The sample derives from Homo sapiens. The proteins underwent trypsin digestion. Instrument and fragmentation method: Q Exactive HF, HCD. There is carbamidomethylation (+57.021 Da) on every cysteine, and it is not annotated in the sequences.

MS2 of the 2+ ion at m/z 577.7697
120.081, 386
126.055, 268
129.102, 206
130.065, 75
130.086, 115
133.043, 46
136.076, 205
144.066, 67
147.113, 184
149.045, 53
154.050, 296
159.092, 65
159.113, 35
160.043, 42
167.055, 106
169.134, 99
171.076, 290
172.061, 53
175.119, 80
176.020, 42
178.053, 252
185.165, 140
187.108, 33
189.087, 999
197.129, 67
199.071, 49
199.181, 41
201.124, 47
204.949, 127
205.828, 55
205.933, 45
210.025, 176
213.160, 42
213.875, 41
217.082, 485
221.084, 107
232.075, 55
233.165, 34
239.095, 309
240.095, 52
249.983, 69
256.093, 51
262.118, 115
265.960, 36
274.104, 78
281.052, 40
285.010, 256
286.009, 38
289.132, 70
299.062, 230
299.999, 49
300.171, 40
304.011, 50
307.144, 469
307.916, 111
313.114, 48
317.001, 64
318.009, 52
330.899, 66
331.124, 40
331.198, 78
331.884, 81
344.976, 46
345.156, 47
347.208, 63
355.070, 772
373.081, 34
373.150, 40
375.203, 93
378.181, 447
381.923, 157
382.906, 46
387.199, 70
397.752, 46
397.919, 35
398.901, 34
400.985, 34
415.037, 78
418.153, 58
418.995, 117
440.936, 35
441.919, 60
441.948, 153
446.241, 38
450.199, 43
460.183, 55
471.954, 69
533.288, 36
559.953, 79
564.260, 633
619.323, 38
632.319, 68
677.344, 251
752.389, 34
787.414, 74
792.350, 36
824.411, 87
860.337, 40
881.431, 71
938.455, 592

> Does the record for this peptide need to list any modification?
None to report.

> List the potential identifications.
* SEGGFIWACK	firm, 99%

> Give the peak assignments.
120.08: immonium F, 129.10: y1-18, 130.09: y1-17, 133.04: immonium C(cam), 147.11: y1, 159.09: immonium W, 189.09: a2, 199.07: b2-18, 217.08: b2, 232.08: int AC, 256.09: b3-18, 262.12: int GGF, 274.10: b3, 289.13: y2-18, 300.17: int IW, 307.14: y2, 313.11: b4-18, 331.12: b4, 375.20: int GGFI, 378.18: y3, 418.15: int WAC, 460.18: b5-18, 564.26: y4, 677.34: y5, 824.41: y6, 881.43: y7, 938.46: y8

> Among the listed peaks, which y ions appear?
y1, y2, y3, y4, y5, y6, y7 and y8.

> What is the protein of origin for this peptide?
Isocitrate dehydrogenase [NADP] cytoplasmic (IDH1, O75874), residues 261 to 270.